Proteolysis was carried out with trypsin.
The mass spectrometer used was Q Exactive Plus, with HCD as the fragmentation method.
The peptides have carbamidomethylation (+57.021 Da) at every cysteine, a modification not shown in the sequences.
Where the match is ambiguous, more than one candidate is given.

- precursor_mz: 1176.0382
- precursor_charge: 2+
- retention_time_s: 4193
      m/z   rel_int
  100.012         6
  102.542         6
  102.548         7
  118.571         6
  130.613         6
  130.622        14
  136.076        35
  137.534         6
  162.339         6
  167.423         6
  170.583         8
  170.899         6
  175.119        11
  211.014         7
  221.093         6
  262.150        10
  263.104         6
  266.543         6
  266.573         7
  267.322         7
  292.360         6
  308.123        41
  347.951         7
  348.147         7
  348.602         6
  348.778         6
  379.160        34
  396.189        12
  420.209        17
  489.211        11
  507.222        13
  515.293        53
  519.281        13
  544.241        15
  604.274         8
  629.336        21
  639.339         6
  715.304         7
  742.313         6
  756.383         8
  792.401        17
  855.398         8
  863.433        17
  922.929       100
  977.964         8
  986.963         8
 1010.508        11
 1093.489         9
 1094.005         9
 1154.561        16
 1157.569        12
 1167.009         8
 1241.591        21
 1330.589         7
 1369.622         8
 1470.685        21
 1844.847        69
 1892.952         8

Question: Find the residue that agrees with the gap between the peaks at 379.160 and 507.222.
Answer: The gap amounts to 128.062; the matching residue is glutamine (Q) at residue mass 128.059.

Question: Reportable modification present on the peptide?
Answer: No modifications to list.

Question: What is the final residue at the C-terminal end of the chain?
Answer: It is arginine (R).

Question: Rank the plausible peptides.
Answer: SGYAQPGGYTQSGSFAYNPGVSR
Posterior probability: 0.99

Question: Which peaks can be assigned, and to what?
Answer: Y immonium = 136.076, y1 = 175.119, internal-GY = 221.093, y2 = 262.150, b3 = 308.123, b4 = 379.160, b5-H2O = 489.211, b5 = 507.222, y5 = 515.293, b6 = 604.274, y6 = 629.336, y7 = 792.401, y8 = 863.433, y18 2+ = 922.929, y19-H2O 2+ = 977.964, y19 2+ = 986.963, y9 = 1010.508, y11 = 1154.561, prec-H2O 2+ = 1167.009, y12 = 1241.591, y13 = 1369.622, y14 = 1470.685, y18 = 1844.847

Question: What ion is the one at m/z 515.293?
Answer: The peak at m/z 515.293 is assigned to y5, which represents the last 5 residues (PGVSR), charge 1+.

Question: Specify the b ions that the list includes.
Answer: b3, b4, b5 and b6.